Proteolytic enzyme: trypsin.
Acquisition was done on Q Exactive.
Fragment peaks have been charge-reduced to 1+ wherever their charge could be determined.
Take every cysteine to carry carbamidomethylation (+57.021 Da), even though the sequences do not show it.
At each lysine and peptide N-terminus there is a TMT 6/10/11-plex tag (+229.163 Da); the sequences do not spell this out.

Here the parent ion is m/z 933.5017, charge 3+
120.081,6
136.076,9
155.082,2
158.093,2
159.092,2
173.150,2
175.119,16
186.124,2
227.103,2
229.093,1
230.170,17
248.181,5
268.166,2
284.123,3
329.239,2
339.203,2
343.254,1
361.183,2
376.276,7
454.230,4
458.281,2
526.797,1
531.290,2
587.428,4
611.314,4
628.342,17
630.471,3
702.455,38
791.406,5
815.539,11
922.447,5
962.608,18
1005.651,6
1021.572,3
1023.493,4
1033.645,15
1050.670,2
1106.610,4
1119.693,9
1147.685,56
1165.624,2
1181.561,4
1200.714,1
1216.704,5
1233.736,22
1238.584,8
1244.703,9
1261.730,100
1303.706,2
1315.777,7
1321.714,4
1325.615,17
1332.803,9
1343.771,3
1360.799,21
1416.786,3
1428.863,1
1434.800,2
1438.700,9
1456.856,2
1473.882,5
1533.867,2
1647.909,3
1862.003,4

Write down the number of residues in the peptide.
A total of 22 residues.

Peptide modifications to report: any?
No reportable modification.

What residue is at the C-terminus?
That is arginine (R).

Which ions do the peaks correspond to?
y1 175.119, y3 361.183, y5 531.290, y6 628.342, y7 791.406, y8 922.447, y9 1023.493, y11 1181.561, y12 1238.584, y13 1325.615, y14 1438.700, b1 587.428, b2 702.455, b3 815.539, b4 962.608, b5 1033.645, b6 1147.685, b7 1261.730, b8 1360.799, b9 1473.882, y1-17 158.093, y6-17 611.314, b7-17 1244.703, b8-17 1343.771, b9-17 1456.856, a5 1005.651, a6 1119.693, a7 1233.736, a8 1332.803, internal PG 155.082, internal NN 229.093, internal PGI 268.166, internal PGIA 339.203, internal PGIAD 454.230, Imm-F 120.081, Imm-Y 136.076, whole tag 230.170

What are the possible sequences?
1. KDLFANNVLSGGTTMYPGIADR - 0.99

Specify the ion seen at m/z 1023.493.
The identity of the m/z 1023.493 peak is y9: the last 9 residues (TMYPGIADR), charge 1+.

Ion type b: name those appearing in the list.
b1, b2, b3, b4, b5, b6, b7, b8 and b9.

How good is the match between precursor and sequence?
By calculation the m/z is 933.5019, which means an error of -0.2 ppm.

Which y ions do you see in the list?
y1, y3, y5, y6, y7, y8, y9, y11, y12, y13 and y14.